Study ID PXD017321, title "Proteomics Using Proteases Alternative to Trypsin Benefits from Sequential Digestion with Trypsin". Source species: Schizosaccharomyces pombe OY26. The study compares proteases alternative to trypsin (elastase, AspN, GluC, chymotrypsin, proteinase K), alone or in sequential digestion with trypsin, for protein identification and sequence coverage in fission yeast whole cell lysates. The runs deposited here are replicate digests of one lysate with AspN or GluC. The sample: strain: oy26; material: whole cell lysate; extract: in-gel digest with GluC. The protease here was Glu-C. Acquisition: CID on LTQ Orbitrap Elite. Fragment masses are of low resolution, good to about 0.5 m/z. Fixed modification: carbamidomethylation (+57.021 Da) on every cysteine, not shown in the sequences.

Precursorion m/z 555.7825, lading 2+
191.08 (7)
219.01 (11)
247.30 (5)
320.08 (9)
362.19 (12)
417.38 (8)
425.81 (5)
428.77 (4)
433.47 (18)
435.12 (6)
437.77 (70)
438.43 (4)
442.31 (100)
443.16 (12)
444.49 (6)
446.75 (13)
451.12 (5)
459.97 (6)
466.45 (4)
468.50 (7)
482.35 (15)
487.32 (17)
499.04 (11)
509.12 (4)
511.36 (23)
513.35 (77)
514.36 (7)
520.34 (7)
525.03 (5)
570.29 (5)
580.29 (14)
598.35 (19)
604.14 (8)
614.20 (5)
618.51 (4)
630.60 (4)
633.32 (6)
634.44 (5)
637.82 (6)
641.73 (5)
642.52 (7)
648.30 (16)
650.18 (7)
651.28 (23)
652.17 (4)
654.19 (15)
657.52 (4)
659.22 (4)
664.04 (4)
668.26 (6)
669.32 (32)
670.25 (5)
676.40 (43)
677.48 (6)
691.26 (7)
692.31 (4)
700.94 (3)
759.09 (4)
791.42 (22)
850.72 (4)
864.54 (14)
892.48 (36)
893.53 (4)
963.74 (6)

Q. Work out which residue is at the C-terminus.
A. The residue is arginine (R).

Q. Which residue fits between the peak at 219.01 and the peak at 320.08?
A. Observed difference: 101.07. Matching residue: threonine (T). Residue mass: 101.05.

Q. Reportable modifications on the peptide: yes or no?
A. No.

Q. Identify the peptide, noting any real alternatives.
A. AFTDYAPLGR
Probability correct: 0.99

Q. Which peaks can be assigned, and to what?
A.
  191.08 a2
  219.01 b2
  320.08 b3
  435.12 b4
  437.77 y8-H2O++
  442.31 y4
  443.16 y4 isotope
  446.75 y8++
  511.36 y9-H2O++
  513.35 y5
  514.36 y5 isotope
  520.34 y9++
  570.29 a5
  580.29 b5-H2O
  598.35 b5
  651.28 b6-H2O
  652.17 b6-H2O isotope
  669.32 b6
  670.25 b6 isotope
  676.40 y6
  677.48 y6 isotope
  791.42 y7
  892.48 y8
  893.53 y8 isotope

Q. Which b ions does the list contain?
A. b2, b3, b4, b5 and b6.

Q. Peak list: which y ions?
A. y4, y5, y6, y7, y8 and y9.

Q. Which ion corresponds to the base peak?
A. m/z 442.31, ion y4, the last 4 residues (PLGR), charge 1+.

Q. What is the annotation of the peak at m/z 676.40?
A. The signal at m/z 676.40 is annotated y6: the last 6 residues (YAPLGR), charge 1+.